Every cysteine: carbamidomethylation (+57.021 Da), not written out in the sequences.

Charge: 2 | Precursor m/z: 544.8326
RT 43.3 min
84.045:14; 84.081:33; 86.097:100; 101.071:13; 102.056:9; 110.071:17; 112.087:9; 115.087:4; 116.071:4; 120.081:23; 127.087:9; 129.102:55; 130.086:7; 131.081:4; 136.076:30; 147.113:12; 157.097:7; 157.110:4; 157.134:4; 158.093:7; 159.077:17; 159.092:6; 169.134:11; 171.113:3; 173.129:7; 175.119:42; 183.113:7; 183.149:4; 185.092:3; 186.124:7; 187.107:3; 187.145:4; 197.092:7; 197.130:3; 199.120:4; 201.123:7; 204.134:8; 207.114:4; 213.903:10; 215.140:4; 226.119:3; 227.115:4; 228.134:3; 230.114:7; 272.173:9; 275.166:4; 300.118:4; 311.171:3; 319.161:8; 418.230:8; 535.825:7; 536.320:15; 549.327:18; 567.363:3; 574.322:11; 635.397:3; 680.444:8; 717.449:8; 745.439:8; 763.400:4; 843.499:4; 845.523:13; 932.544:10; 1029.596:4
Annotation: 175.119 = y1 +R, 635.397 = y5, 845.523 = y7 +PL, 932.544 = y8 +S, 567.363 = b5, 680.444 = b6 +I, 843.499 = b7 +Y, 157.110 = y1-18, 158.093 = y1-17, 227.115 = b2-17, 535.825 = precursor-18^2+, 536.320 = precursor-17^2+, 86.097 = Imm-L/I, 112.087 = Imm-R-17, 136.076 = Imm-Y
Candidate peptides:
  RSPLLIYAR (confident)
PTMs: none; Monoisotopic mass: 1087.6502 Da; Precursor mass error: +0.4 ppm; Bond coverage: 7 of 8; Protein's organism: Dreissena polymorpha; Stretches of unproven order: P3-L4

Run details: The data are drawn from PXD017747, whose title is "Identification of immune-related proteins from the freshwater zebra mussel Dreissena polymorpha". Sample source (organism): Dreissena polymorpha. Enzymatic digestion was performed using trypsin. Which instrument? Q Exactive HF.